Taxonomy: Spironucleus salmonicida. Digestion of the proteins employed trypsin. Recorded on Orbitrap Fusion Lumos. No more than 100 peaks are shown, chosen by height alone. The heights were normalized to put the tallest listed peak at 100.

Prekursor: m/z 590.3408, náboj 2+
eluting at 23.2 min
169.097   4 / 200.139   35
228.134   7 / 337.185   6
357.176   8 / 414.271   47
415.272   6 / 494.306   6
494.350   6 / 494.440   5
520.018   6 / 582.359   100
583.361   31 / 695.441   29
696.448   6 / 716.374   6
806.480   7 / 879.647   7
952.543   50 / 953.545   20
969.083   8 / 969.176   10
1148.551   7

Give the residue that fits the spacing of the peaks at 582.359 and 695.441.
They sit 113.082 apart, and that matches leucine or isoleucine (L/I) (residue mass 113.084).

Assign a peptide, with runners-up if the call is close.
NIEQLPAPAVK, probability 99%

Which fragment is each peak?
169.097: internal PA; 200.139: a2; 228.134: b2; 337.185: internal PAPA; 357.176: b3; 414.271: y4; 415.272: y4 isotope; 582.359: y6; 583.361: y6 isotope; 695.441: y7; 696.448: y7 isotope; 806.480: y8-17; 952.543: y9; 953.545: y9 isotope

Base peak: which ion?
m/z 582.359 represents y6, namely the last 6 residues (PAPAVK), charge 1+.

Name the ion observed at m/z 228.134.
Ion: b2. m/z: 228.134. Corresponds to the first 2 residues (NI), charge 1+.